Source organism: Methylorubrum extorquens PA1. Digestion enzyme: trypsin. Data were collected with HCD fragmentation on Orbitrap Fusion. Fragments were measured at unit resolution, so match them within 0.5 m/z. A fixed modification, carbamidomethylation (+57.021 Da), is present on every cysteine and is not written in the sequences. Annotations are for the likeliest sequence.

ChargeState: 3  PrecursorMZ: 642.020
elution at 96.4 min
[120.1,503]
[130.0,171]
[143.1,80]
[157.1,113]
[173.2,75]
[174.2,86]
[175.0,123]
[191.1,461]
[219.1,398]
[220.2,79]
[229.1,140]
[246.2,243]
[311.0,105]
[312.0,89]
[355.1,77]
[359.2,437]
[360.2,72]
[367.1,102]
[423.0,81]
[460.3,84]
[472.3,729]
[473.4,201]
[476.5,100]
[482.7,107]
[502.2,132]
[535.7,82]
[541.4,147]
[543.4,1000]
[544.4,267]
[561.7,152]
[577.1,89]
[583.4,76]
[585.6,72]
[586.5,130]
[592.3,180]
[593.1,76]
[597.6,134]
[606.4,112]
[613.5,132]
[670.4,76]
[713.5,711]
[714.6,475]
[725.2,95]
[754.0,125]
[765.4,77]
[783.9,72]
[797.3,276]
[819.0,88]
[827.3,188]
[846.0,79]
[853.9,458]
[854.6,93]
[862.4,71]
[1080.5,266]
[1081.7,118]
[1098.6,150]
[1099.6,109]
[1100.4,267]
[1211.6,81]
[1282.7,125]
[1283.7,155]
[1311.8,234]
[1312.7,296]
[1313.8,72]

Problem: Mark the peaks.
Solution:
m/z 120.1: immonium F
m/z 157.1: y1-H2O
m/z 191.1: a2
m/z 219.1: b2
m/z 246.2: y2
m/z 359.2: y3
m/z 360.2: y3 iso1
m/z 472.3: y4
m/z 473.4: y4 iso1
m/z 543.4: y5
m/z 544.4: y5 iso1
m/z 597.6: b11-H2O++
m/z 606.4: b11++
m/z 713.5: y7
m/z 725.2: y13++
m/z 783.9: b15++
m/z 797.3: y15++
m/z 853.9: y16++
m/z 1080.5: b10-H2O
m/z 1081.7: b10-H2O iso1
m/z 1098.6: b10
m/z 1099.6: b10 iso1
m/z 1211.6: b11
m/z 1282.7: b12
m/z 1311.8: y12

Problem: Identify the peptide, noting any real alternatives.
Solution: AFLSGHPDWSIAVALLAR
Reliability: high

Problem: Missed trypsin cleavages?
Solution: Missed sites: 0.

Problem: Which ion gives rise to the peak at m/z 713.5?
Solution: The peak at m/z 713.5 belongs to y7, i.e. the last 7 residues (AVALLAR), charge 1+.

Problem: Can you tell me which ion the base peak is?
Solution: Assignment for m/z 543.4: y5, i.e. the last 5 residues (ALLAR), charge 1+.

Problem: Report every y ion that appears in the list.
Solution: y2, y3, y4, y5, y7, y12, y13, y15 and y16.